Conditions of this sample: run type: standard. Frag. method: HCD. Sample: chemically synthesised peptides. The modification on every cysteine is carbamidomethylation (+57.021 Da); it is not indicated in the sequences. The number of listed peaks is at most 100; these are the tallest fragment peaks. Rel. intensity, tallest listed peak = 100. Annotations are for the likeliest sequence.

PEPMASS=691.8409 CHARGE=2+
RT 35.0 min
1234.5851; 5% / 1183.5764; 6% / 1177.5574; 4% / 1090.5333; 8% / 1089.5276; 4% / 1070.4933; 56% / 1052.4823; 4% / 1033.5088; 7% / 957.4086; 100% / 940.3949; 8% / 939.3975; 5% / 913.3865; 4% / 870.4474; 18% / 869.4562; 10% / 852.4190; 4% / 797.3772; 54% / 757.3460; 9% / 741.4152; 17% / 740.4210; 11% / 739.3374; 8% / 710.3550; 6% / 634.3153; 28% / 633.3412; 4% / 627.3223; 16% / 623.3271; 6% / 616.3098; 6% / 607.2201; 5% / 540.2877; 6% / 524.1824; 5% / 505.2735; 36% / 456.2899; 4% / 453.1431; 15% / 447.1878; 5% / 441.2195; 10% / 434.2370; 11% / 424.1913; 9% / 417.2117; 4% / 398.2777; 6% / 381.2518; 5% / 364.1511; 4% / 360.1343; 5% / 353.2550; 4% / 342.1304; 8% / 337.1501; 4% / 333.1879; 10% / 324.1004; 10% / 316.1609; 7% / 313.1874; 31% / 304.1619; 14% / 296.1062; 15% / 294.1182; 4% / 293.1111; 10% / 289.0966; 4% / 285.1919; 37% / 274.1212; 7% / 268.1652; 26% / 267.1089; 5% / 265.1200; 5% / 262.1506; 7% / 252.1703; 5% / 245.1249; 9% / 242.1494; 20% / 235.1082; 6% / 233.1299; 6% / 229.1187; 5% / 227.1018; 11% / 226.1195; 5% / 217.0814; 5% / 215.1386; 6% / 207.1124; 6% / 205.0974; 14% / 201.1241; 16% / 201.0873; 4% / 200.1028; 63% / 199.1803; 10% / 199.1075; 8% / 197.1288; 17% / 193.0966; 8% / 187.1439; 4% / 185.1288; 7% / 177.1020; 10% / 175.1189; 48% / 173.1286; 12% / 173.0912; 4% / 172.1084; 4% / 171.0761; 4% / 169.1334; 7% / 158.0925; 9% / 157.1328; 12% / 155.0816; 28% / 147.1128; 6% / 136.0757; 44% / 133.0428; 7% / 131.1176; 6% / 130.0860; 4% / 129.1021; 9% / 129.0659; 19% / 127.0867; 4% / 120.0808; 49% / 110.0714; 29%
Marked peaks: 175.1189 [y1], 262.1506 [y2], 333.1879 [y3], 434.2370 [y4], 505.2735 [y5], 634.3153 [y6], 797.3772 [y7], 957.4086 [y8], 1070.4933 [y9], 1183.5764 [y10], 129.0659 [b2], 200.1028 [b3], 313.1874 [b4], 158.0925 [y1-NH3], 245.1249 [y2-NH3], 316.1609 [y3-NH3], 417.2117 [y4-NH3], 616.3098 [y6-H2O], 939.3975 [y8-H2O], 1052.4823 [y9-H2O], 172.1084 [a3], 285.1919 [a4], 155.0816 [int AT-H2O], 157.1328 [int AL-CO], 173.0912 [int AT], 185.1288 [int AL], 201.0873 [int EA], 242.1494 [int GAL], 265.1200 [int YE-CO], 274.1212 [int LC], 293.1111 [int YE], 296.1062 [int CY-CO], 324.1004 [int CY], 364.1511 [int YEA], 453.1431 [int CYE], 524.1824 [int CYEA], 133.0428 [immonium C(cam)], 136.0757 [immonium Y]
Matches:
1. AGALLCYEATASR (prob. 0.99)
Precursor error: +0.9 ppm; Cleavages seen: 11 of 12; Neutral mass: 1381.667 Da; Residues the ladder does not order: A1-G2